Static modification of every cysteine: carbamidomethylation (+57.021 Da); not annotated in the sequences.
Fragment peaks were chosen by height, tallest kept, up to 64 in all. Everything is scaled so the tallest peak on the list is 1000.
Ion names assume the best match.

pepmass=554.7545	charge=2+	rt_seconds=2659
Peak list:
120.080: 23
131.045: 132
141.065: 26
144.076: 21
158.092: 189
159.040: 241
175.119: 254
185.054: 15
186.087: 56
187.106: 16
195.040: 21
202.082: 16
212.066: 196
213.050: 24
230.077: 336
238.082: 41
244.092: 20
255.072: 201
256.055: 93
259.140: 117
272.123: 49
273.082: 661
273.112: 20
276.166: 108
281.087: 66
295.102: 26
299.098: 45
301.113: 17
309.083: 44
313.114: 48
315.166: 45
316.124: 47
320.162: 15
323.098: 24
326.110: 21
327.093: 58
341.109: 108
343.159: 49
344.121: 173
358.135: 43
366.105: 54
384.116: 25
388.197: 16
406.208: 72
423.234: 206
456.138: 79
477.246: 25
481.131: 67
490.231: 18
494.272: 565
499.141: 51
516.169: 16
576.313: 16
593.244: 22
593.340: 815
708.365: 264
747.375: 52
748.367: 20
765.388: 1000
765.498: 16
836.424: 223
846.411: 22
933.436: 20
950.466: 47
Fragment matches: 175.119 y(1), 276.166 y(2), 423.234 y(3), 494.272 y(4), 593.340 y(5), 708.365 y(6), 765.388 y(7), 836.424 y(8), 950.466 y(9), 159.040 b(1), 273.082 b(2), 344.121 b(3), 516.169 b(5), 158.092 y(1)-NH3, 259.140 y(2)-NH3, 406.208 y(3)-NH3, 477.246 y(4)-NH3, 576.313 y(5)-NH3, 747.375 y(7)-H2O, 748.367 y(7)-NH3, 933.436 y(9)-NH3, 255.072 b(2)-H2O, 256.055 b(2)-NH3, 326.110 b(3)-H2O, 327.093 b(3)-NH3, 384.116 b(4)-NH3, 499.141 b(5)-NH3, 131.045 a(1), 316.124 a(3), 186.087 internal NA, 244.092 internal AGD, 272.123 internal GDV, 320.162 internal AFT, 343.159 internal AGDV, 358.135 internal NAGD, 120.080 imm(F)
Suggested sequence: (+43.01)-DNAGDVAFTR
Certainty: fairly high, 85%
Could also be: none
Modified residues: carbamylation on the N-terminus; Elemental formula: C45H69N15O18; Error: -0.0 ppm; Cleavages seen: 9 of 9; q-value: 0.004

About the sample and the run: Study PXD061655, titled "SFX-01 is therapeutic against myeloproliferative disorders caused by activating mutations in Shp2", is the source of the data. Material from Mus musculus was analysed. The study tests whether the sulforaphane complex SFX-01 inhibits hyperactive Shp2 in a Ptpn11 D61G mouse model of Noonan syndrome. For phosphoproteomics, CD11b+ myeloid bone marrow cells from wild-type or Ptpn11 D61G heterozygous mice were treated with PBS or 10 µM SFX-01 for 2 h, and their phosphopeptides were profiled. Protease used: trypsin. The experiment used Q Exactive as its mass spectrometer.